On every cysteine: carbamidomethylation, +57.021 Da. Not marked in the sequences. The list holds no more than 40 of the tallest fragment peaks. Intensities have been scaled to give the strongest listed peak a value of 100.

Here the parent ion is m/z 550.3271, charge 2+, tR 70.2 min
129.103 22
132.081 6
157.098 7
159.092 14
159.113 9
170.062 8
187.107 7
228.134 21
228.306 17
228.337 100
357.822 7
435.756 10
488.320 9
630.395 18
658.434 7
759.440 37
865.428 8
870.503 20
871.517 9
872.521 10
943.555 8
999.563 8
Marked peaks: 630.395 [y6], 759.440 [y7 +E], 872.521 [y8 +I], 943.555 [y9 +A], 157.098 [b2 +GV], 228.134 [b3 +A], 129.103 [a2]
Possible identities:
#1 GVAIEAGILTR [0.90]
Molecular formula: C48H86N14O15; Theoretical neutral mass: 1098.6397 Da; Precursor error: -0.1 ppm; Protein's organism: Kingella kingae; Observed mass: 1098.640 Da

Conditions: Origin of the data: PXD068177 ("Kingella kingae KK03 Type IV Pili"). The sample under study is from Kingella kingae PYKK081. Proteomic identification of proteins in purified type IV pili from wild-type Kingella kingae strain KK03, used to find the minor pilins that make up the pilus. A single pilus preparation was analysed; the rest of the study used genetics, adherence, motility and transformation assays. The sample: strain: KK03; genotype: wild type; material: purified type IV pili; medium: chocolate agar. Enzyme used for proteolysis: trypsin. The data come from Orbitrap Exploris 480.